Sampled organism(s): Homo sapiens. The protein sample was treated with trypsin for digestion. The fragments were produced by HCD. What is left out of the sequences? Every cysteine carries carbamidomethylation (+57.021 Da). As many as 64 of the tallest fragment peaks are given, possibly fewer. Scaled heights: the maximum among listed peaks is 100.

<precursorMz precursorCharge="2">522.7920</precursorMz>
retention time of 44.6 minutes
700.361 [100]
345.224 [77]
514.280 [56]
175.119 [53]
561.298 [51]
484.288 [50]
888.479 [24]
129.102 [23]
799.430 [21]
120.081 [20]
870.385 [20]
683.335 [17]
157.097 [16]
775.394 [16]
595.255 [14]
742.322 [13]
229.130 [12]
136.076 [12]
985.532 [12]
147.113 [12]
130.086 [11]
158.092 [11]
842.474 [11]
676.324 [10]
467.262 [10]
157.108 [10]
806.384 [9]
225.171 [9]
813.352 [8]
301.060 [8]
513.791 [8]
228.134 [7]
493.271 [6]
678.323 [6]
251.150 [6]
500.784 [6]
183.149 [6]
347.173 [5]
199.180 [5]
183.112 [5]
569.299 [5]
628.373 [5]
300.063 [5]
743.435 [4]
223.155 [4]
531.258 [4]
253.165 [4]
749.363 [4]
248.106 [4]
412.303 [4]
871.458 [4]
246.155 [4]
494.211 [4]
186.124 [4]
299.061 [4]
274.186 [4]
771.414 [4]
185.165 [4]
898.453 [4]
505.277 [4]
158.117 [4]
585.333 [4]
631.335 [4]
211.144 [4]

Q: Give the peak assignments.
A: y1 +R 175.119; y2 +A 246.155; y3 +V 345.224; y5 +TD 561.298; y6 +D 676.324; y7 +V 775.394; y8 +L 888.479; b4 484.288; b5 +T 585.333; b6 +D 700.361; b7 +V 799.430; y1-H2O 157.108; y1-NH3 158.092; y2-NH3 229.130; y8-NH3 871.458; b2-NH3 253.165; b4-NH3 467.262; b6-NH3 683.335; p-H2O++ 513.791; p-NH3++ 514.280

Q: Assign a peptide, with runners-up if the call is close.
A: RLVDTDVAR
Match probability: 99%
Next best: none